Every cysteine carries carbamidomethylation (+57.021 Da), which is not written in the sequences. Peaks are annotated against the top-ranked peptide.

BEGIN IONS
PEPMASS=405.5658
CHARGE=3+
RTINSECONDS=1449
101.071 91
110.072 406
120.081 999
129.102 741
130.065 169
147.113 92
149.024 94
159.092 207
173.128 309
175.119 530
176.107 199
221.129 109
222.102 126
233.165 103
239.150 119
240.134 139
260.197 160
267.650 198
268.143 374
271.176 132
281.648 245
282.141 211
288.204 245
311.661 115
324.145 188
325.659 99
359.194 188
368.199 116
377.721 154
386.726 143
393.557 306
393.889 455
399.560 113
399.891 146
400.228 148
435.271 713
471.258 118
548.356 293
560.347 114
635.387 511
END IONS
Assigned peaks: 175.119 [y1+] | 288.204 [y2+] | 435.271 [y3+] | 548.356 [y4+] | 635.387 [y5+] | 386.726 [y6++] | 271.176 [y2-NH3+] | 377.721 [y6-H2O++] | 471.258 [y7-NH3++] | 239.150 [b2-H2O+] | 240.134 [b2-NH3+] | 120.081 [b2-H2O++] | 281.648 [b4-H2O++] | 282.141 [b4-NH3++] | 325.659 [b5-NH3++] | 101.071 [a1+] | 399.560 [parent-H2O+++] | 399.891 [parent-NH3+++] | 324.145 [internal-WH] | 110.072 [H immonium] | 159.092 [W immonium] | 400.228 [parent-NH3+++ 13C]
Suggested sequence: QKWHSLFLR, almost certain, 99%
PTMs: none
Molecular formula: C58H87N17O12
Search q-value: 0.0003
Protein match: 3'-5' RNA helicase YTHDC2 (YTHDC2, Q9H6S0)
Organism: Homo sapiens
Observed mass: 1213.676 Da

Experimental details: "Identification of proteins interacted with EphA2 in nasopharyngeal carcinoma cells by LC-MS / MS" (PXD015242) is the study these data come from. This one is from Homo sapiens. Proteolytic enzyme: trypsin. Mass spectrometer: Q Exactive. Fragmentation method: HCD.